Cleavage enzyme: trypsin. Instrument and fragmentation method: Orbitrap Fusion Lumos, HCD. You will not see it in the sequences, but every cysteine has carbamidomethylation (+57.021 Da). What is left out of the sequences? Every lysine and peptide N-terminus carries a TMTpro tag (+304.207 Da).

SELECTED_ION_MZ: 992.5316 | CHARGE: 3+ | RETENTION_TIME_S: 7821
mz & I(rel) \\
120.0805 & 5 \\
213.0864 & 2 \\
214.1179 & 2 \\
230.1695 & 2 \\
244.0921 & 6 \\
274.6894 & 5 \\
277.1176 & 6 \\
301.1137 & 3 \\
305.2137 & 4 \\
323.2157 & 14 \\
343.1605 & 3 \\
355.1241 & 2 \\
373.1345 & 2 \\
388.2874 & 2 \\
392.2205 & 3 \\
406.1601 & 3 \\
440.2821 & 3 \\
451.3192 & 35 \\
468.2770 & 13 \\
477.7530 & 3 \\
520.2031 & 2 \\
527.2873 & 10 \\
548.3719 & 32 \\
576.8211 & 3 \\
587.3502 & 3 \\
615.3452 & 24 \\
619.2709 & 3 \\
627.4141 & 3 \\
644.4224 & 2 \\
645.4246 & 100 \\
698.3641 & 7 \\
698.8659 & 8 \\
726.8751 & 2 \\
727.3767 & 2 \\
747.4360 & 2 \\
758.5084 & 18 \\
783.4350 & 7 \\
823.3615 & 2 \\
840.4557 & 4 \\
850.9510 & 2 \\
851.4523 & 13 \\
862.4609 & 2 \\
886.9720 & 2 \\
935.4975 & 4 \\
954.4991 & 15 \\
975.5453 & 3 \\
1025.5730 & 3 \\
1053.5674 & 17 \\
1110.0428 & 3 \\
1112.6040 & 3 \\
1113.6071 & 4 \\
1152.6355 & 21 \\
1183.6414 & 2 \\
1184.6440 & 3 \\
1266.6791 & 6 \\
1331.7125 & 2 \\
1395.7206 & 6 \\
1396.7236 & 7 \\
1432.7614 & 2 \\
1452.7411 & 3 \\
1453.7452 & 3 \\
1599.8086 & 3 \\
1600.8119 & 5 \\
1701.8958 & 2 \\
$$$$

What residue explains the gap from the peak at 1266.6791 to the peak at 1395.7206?
For a gap of 129.0415, the match is glutamate (E), with residue mass 129.0426.

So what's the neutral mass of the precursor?
2974.573 Da, the result of (m/z minus 1.00728) times 3.

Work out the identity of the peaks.
451.3192 is y(1) +K, 548.3719 is y(2) +P, 274.6894 is y(2)²⁺, 645.4246 is y(3) +P, 323.2157 is y(3)²⁺, 758.5084 is y(4) +L, 468.2770 is b(1) +Y, 615.3452 is b(2) +F, 783.4350 is b(4) +PA, 840.4557 is b(5) +G, 954.4991 is b(6) +N, 1053.5674 is b(7) +V, 1152.6355 is b(8) +V, 1266.6791 is b(9) +N, 1395.7206 is b(10) +E, 1452.7411 is b(11) +G, 1599.8086 is b(12) +F, 627.4141 is y(3)-H2O, 440.2821 is a(1), 587.3502 is a(2), 1025.5730 is a(7), 214.1179 is int. NV, 244.0921 is int. NE, 277.1176 is int. FE, 301.1137 is int. NEG, 343.1605 is int. VNE, 355.1241 is int. EEN-H2O, 373.1345 is int. EEN, 406.1601 is int. FEE, 520.2031 is int. FEEN, 120.0805 is Imm-F, 305.2137 is tag ion, 1396.7236 is b(10) 13C, 1453.7452 is b(11) 13C, 1600.8119 is b(12) 13C

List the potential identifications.
YFPAGNVVNEGFFEENVLPPK
Match confidence: 99%

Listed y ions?
y1, y2, y3 and y4.